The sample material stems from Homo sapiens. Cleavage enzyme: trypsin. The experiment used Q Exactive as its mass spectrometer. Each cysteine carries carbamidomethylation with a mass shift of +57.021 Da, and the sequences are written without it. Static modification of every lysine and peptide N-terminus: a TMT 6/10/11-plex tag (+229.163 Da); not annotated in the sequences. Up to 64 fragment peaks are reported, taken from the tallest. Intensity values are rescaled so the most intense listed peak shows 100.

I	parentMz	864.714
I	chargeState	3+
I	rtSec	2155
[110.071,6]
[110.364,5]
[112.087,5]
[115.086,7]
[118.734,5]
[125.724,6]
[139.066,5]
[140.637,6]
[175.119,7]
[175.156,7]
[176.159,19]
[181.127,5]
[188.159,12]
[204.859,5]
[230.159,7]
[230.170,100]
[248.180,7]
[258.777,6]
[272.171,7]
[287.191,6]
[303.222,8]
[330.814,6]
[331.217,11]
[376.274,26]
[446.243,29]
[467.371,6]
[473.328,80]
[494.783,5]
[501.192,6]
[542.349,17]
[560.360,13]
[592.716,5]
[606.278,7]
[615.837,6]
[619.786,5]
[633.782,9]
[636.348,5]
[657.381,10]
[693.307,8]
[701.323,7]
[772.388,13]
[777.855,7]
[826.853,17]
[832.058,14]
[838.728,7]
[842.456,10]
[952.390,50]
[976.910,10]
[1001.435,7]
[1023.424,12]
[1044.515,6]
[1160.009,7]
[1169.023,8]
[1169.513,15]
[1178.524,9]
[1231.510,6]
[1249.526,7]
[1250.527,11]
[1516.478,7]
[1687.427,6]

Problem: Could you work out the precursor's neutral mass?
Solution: 2591.120 Da, the result of (m/z minus 1.00728) times 3.

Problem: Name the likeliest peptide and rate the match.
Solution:
1. TDCSSGDASRPSSDNADS(ph)PK, confident, 99%

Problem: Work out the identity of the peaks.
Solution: y1 = 376.274; y2 = 473.328; b1 = 331.217; b2 = 446.243; b3 = 606.278; b4 = 693.307; b7 = 952.390; b8 = 1023.424; b10²⁺ = 633.782; b14²⁺ = 826.853; b17²⁺ = 976.910; y3-H3PO4 = 542.349; y4-H3PO4 = 657.381; y6-H3PO4 = 842.456; y8-H3PO4 = 1044.515; b10-NH3 = 1249.526; a1 = 303.222; p-H3PO4³⁺ = 832.058; PSSDN internal = 501.192; Imm-R-NH3 = 112.087; cleaved tag = 230.170

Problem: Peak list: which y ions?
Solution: y1 and y2.

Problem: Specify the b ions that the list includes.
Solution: b1, b2, b3, b4, b7, b8, b10, b14 and b17.

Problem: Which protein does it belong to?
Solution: Rho guanine nucleotide exchange factor 12 (ARHGEF12, Q9NZN5), residues 292 to 311.

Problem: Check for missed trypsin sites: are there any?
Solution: None.